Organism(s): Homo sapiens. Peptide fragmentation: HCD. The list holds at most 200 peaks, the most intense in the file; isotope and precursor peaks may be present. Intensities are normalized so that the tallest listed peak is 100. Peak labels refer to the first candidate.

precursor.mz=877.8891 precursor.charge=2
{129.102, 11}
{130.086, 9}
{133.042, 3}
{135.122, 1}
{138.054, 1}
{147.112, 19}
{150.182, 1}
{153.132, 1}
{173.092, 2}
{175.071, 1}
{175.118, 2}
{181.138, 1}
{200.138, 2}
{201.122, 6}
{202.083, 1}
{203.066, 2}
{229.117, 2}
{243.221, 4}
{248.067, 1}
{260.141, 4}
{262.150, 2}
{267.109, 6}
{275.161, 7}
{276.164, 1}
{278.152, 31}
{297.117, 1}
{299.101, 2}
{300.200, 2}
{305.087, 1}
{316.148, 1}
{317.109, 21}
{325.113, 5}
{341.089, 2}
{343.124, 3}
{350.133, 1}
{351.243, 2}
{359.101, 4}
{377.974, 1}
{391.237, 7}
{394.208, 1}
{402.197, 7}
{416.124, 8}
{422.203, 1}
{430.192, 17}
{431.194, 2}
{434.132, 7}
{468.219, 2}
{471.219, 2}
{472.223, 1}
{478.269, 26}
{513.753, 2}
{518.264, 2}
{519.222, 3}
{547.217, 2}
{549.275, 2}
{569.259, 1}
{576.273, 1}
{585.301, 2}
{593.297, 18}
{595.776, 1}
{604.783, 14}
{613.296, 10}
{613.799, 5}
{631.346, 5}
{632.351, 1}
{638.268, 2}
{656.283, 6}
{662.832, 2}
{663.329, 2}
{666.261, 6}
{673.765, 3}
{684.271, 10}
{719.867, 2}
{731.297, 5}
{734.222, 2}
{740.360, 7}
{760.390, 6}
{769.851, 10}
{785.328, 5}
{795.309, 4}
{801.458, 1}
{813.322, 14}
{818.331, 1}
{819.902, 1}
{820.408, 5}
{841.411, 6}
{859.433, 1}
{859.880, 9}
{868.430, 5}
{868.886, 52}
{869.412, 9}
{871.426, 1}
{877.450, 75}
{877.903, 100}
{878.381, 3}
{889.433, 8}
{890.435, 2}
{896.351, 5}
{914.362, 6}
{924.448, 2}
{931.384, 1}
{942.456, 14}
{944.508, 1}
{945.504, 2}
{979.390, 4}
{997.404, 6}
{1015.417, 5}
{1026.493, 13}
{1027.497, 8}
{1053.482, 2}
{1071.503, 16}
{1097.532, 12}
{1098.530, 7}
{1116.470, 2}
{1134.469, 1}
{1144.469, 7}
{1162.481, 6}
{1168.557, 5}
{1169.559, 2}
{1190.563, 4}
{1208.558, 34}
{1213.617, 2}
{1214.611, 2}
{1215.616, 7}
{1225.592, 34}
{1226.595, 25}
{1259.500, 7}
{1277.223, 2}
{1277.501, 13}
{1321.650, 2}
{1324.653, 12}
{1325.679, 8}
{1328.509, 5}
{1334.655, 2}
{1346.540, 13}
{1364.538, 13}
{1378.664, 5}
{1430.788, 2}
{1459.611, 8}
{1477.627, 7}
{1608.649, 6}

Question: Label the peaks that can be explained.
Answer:
147.112 → y1
278.152 → y2
391.237 → y3
478.269 → y4
593.297 → y5
740.360 → y6
841.411 → y7
942.456 → y8
1071.503 → y9
1208.558 → y10
604.783 → y10++
1321.650 → y11
1378.664 → y12
769.851 → y13++
434.132 → b4
547.217 → b5
684.271 → b6
813.322 → b7
914.362 → b8
1015.417 → b9
1162.481 → b10
1277.501 → b11
1364.538 → b12
1477.627 → b13
1608.649 → b14
129.102 → y1-H2O
130.086 → y1-NH3
260.141 → y2-H2O
576.273 → y5-NH3
924.448 → y8-H2O
1053.482 → y9-H2O
1190.563 → y10-H2O
595.776 → y10-H2O++
359.101 → b3-H2O
416.124 → b4-H2O
666.261 → b6-H2O
795.309 → b7-H2O
896.351 → b8-H2O
997.404 → b9-H2O
1144.469 → b10-H2O
1259.500 → b11-H2O
1346.540 → b12-H2O
673.765 → b12-H2O++
1459.611 → b13-H2O
519.222 → a5
656.283 → a6
785.328 → a7
868.886 → precursor-H2O++
175.071 → int N[Deamidated]S-CO
201.122 → int SI
203.066 → int N[Deamidated]S
267.109 → int HE
316.148 → int N[Deamidated]SI
350.133 → int FN[Deamidated]S
133.042 → immonium C(cam)

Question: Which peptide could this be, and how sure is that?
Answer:
* ESC[Carbamidomethyl]GIHETTFN[Deamidated]SIMK (confidence 99%)

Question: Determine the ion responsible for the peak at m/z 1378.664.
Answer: The ion observed at m/z 1378.664 is y12. It represents the last 12 residues (GIHETTFNSIMK), charge 1+.

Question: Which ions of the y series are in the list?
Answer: y1, y2, y3, y4, y5, y6, y7, y8, y9, y10, y11, y12 and y13.